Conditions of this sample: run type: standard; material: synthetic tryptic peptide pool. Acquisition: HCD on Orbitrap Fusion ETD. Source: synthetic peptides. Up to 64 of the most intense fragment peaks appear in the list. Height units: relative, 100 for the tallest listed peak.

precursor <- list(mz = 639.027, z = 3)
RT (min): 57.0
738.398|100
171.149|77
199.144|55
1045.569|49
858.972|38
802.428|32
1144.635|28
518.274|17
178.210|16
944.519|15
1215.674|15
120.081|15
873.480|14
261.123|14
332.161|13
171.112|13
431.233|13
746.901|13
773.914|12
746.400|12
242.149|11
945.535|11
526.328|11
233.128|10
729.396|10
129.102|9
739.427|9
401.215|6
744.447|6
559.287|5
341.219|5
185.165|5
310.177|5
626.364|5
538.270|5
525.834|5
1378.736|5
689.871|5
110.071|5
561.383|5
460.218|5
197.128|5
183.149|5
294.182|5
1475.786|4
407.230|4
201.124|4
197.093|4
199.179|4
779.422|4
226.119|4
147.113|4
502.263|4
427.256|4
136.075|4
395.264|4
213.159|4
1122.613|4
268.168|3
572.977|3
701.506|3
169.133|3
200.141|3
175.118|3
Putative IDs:
- VVIGAPYAVTAELLSHFK, probability 99%
Modifications: none
Molecular formula: C91H143N21O24
Share of listed intensity explained: 80%
Bond coverage: 14 of 17
Neutral mass: 1914.059 Da
Specificity: one end was not made by the enzyme
Residues whose order the peaks leave open: S15-H16
Fragment matches:
* 110.071 = imm. H
* 120.081 = imm. F
* 129.102 = y1-H2O+
* 136.075 = imm. Y
* 147.113 = y1+
* 171.112 = internal IG
* 171.149 = a2+
* 185.165 = internal VI-CO
* 199.144 = b2+
* 201.124 = internal VT
* 213.159 = internal VI
* 226.119 = internal GAP
* 233.128 = internal PY-CO
* 242.149 = internal IGA
* 261.123 = internal PY
* 294.182 = y2+
* 332.161 = internal APY
* 341.219 = internal VIGA
* 427.256 = internal AELL
* 431.233 = internal PYAV
* 518.274 = y4+
* 572.977 = y16+++
* 689.871 = y12++
* 729.396 = y13-H2O++
* 738.398 = y13++
* 744.447 = y6+
* 773.914 = y14++
* 802.428 = y15++
* 858.972 = y16++
* 873.480 = y7+
* 944.519 = y8+
* 945.535 = y8+ 13C
* 1045.569 = y9+
* 1144.635 = y10+
* 1215.674 = y11+
* 1378.736 = y12+
* 1475.786 = y13+